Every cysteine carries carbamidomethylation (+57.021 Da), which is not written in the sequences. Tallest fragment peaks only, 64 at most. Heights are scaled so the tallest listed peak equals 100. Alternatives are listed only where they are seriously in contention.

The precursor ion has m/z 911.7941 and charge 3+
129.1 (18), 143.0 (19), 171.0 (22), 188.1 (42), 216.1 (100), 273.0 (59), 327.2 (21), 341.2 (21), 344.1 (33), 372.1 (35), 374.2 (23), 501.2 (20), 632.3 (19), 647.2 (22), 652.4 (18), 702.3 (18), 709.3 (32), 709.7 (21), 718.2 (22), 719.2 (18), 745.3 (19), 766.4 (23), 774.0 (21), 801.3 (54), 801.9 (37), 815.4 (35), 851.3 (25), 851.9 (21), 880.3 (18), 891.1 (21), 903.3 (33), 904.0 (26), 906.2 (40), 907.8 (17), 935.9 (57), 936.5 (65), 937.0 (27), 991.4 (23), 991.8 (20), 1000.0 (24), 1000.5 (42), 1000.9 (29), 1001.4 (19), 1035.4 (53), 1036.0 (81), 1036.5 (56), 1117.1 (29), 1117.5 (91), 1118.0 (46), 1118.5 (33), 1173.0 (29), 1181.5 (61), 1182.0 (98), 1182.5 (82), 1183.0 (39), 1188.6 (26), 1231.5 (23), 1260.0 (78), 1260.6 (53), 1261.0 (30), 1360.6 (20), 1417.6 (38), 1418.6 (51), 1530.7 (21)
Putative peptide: NTGVEYAQGLVALGGDDEELAKENIK 0.99
Monoisotopic mass: 2732.3505 Da
Precursor mass error: +3.7 ppm
Intensity explained: 54%
Assignments: y1-18 at 129.1, a2 at 188.1, b2 at 216.1, b3 at 273.0, b4 at 372.1, y3 at 374.2, b5 at 501.2, b6-17 at 647.2, y11(2+) at 652.4, y6 at 702.3, y13(2+) at 709.3, b7-17 at 718.2, y21(3+) at 745.3, y14(2+) at 766.4, y15(2+) at 801.3, y7 at 815.4, y16(2+) at 851.3, b9-17 at 903.3, y17(2+) at 907.8, y18(2+) at 936.5, y19-17(2+) or y19-18(2+) at 991.4, y19(2+) at 1000.5, y20(2+) at 1036.0, y21(2+) at 1117.5, y22-17(2+) or y22-18(2+) at 1173.0, y22(2+) at 1182.0, y10 at 1188.6, y23(2+) at 1231.5, y24(2+) at 1260.0, y12 at 1360.6, y13 at 1417.6, y14 at 1530.7

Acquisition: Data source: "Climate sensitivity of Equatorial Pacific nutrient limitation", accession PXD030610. Experimental condition: organism: marine plankton community; material: filtered near-surface seawater particles. Protein cleavage by trypsin. The measurements were made on Orbitrap Fusion. Low-resolution MS/MS; allow 0.5 m/z on fragment masses.